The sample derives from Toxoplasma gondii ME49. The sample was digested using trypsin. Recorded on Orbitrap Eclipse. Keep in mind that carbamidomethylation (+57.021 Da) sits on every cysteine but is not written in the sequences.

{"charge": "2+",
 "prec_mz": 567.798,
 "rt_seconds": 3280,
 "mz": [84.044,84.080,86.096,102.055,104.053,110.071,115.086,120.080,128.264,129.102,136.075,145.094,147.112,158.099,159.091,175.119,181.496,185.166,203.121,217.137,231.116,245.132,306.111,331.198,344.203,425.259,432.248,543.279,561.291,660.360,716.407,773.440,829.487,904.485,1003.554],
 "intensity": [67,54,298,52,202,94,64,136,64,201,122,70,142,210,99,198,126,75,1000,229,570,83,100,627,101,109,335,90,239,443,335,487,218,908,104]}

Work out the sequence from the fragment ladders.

Precursor m/z 567.798 at 2+ works out to 1133.581 Da neutral mass.

y-ion ladder, read starting at the C-terminus, from H2O plus a proton (19.018):
y1 147.112: +128.094 = K
y3 331.198: +184.086 = a gap (could be P + S, in either order)
y4 432.248: +101.050 = T
y5 561.291: +129.043 = E
y6 660.360: +99.069 = V
y7 773.440: +113.080 = L/I
y8 904.485: +131.045 = M
y9 1003.554: +99.069 = V
Going from the last y ion to the whole peptide (MH+): 131.03 = M

Sequence with mass gaps: MVMLVET[gap 184.086]K. Read L as L or I.

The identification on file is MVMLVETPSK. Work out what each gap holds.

184.086 Da is PS, whose residues add up to 184.085.
Peptide mass: 1133.582 Da (calculated).

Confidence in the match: almost certain
Ions assigned:
84.044  imm E-H2O
84.080  imm K-NH3
86.096  imm L/I
102.055  imm E
104.053  imm M
129.102  y1-H2O
147.112  y1
203.121  a2
217.137  internal ML-CO
231.116  b2
245.132  internal ML
331.198  y3
344.203  internal VML
432.248  y4
543.279  y5-H2O
561.291  y5
660.360  y6
773.440  y7
904.485  y8
1003.554  y9